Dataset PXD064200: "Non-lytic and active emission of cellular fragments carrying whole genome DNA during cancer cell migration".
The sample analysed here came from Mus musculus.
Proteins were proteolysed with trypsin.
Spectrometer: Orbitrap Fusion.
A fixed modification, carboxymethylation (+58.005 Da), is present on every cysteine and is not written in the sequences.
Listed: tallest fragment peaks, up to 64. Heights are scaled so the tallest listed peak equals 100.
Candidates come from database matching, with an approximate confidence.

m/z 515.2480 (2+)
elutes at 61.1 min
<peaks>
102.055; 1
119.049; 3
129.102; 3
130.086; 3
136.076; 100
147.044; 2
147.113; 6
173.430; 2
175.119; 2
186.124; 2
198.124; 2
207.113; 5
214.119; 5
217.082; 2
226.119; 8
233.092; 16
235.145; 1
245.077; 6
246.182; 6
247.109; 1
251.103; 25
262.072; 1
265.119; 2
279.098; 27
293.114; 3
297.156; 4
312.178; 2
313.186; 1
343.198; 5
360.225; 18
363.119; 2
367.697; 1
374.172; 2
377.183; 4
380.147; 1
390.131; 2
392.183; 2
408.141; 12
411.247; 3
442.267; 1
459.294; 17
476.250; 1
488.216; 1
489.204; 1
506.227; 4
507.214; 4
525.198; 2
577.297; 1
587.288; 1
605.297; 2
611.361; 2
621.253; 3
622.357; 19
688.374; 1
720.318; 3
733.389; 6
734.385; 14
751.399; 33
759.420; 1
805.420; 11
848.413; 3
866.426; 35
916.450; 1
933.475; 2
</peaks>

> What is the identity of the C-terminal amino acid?
K (lysine).

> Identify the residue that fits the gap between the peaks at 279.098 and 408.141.
Gap of 129.043 observed, consistent with residue mass 129.043 for glutamate (E).

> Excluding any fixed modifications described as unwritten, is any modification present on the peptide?
No, nothing to report.

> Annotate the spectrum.
147.113	y(1) +K
246.182	y(2) +V
360.225	y(3) +N
459.294	y(4) +V
622.357	y(5) +Y
751.399	y(6) +E
866.426	y(7) +D
279.098	b(2) +YD
408.141	b(3) +E
129.102	y(1)-H2O
130.086	y(1)-NH3
343.198	y(3)-NH3
442.267	y(4)-NH3
733.389	y(6)-H2O
848.413	y(7)-H2O
390.131	b(3)-H2O
251.103	a(2)
380.147	a(3)
186.124	internal VN-CO
214.119	internal VN
217.082	internal DE-CO
245.077	internal DE
265.119	internal EY-CO
293.114	internal EY
313.186	internal VNV
374.172	internal EYV-H2O
377.183	internal YVN
392.183	internal EYV
476.250	internal YVNV
506.227	internal EYVN
102.055	E immonium
136.076	Y immonium

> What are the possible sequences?
YDEYVNVK (confidence 0.99)